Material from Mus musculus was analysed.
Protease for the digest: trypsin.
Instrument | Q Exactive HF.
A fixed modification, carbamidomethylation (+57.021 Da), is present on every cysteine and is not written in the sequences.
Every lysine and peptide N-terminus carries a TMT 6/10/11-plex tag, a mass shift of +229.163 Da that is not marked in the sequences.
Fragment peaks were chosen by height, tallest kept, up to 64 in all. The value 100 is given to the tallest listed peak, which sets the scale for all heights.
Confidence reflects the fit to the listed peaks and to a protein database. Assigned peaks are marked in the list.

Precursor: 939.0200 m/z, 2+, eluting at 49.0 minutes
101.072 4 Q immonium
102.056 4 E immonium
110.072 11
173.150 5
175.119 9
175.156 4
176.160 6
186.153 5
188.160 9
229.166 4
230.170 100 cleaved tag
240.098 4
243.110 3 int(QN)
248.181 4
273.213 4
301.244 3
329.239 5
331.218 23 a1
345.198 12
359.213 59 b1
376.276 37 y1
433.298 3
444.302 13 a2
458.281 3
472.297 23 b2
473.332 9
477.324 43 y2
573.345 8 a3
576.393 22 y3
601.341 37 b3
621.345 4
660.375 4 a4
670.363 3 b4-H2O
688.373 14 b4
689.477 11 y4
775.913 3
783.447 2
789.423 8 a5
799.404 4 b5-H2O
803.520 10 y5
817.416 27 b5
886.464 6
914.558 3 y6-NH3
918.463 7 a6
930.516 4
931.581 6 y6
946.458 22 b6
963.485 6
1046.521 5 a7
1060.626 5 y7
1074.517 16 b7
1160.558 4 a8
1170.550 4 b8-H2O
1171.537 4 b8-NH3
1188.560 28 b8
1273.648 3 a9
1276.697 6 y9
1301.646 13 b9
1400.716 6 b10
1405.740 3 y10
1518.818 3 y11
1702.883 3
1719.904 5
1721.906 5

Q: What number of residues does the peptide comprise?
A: 12 residues in total.

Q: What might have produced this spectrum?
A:
#1 EIESEEQNLVTK	secure